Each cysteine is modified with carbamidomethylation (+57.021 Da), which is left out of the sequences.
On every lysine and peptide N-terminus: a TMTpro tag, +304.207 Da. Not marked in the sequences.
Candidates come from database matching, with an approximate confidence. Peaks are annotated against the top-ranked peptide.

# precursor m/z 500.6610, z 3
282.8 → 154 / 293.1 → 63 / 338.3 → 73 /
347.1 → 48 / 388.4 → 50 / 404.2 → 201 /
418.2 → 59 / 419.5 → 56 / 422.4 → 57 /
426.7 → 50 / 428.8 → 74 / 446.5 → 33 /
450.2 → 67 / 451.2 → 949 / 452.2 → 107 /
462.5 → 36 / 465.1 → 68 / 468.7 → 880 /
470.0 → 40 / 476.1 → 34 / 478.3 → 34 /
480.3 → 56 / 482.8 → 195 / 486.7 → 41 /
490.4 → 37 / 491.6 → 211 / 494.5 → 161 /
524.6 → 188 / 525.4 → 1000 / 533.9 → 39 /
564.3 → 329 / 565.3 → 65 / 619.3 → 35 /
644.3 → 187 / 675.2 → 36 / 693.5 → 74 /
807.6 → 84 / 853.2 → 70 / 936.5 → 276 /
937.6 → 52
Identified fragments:
mz,ion
451.2,y1 +K
564.3,y2 +L
282.8,y2^2
347.1,y3^2 +E
428.8,y4^2 +Y
418.2,b1 +I
644.3,b3 +IL
404.2,b4^2 +Y
936.5,b5 +E
468.7,b5^2
525.4,b6^2 +L
494.5,p-H2O^3
452.2,y1 iso1
565.3,y2 iso1
937.6,b5 iso1
Possible peptides:
- IILYELK | 95%
Formula: C60[13C]14H124N10[15N]4O17 | Monoisotopic mass: 1498.9620 Da | Precursor mass error: -0.6 ppm | Cleavages seen: 5 of 6 | Protein match: Voltage-gated chloride channel TMC4 (TMC4, Q7Z404) | Protein positions: 315-321 | Protein's organism: Homo sapiens | Residues whose order the peaks leave open: none

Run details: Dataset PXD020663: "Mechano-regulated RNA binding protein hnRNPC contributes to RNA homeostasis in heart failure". Sample from Homo sapiens. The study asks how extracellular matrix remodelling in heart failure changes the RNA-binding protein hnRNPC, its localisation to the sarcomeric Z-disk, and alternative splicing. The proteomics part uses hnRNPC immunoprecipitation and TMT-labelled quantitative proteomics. The protease here was trypsin. Recorded with CID fragmentation (instrument: Orbitrap Fusion Lumos). Fragment m/z values are accurate only to about 0.5.